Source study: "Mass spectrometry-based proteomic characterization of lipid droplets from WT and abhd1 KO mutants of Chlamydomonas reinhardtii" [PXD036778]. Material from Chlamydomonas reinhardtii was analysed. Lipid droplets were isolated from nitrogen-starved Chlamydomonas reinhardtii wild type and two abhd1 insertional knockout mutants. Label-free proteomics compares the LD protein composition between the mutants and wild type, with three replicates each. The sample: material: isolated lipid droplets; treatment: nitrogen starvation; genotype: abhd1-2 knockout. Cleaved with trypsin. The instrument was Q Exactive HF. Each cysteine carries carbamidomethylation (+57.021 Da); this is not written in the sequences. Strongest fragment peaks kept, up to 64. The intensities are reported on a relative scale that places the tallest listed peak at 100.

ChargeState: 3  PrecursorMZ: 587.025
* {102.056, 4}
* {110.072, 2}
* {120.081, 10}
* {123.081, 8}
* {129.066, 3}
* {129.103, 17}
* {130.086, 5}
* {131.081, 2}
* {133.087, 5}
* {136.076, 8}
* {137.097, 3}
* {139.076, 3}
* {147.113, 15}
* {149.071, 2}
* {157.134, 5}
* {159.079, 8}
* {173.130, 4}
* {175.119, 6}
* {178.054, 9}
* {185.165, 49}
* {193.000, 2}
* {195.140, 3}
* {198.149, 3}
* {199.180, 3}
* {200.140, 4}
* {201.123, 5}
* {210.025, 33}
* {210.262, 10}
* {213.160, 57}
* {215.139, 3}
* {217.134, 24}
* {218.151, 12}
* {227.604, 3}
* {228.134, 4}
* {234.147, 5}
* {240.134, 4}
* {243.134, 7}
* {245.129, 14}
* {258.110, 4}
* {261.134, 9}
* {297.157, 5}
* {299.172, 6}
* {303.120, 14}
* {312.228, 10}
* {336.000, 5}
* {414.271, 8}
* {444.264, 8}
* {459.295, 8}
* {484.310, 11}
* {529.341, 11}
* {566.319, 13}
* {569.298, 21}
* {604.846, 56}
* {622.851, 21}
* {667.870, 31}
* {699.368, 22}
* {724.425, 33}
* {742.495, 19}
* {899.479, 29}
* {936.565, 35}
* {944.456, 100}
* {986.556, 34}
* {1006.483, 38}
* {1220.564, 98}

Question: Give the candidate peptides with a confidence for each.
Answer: VLVLGGAGGVGHLAVQIAK
Assignment confidence: high, 99%

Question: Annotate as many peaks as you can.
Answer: {"110.072": "immonium H", "129.103": "y(1)-H2O", "130.086": "y(1)-NH3", "147.113": "y(1)", "185.165": "a(2)", "200.140": "y(2)-H2O", "201.123": "y(2)-NH3", "213.160": "b(2)", "218.151": "y(2)", "228.134": "int(LGG)", "299.172": "int(AVQ)", "312.228": "b(3)", "459.295": "y(4)", "667.870": "y(15)(2+)", "724.425": "b(9)", "742.495": "y(7)", "936.565": "y(9)"}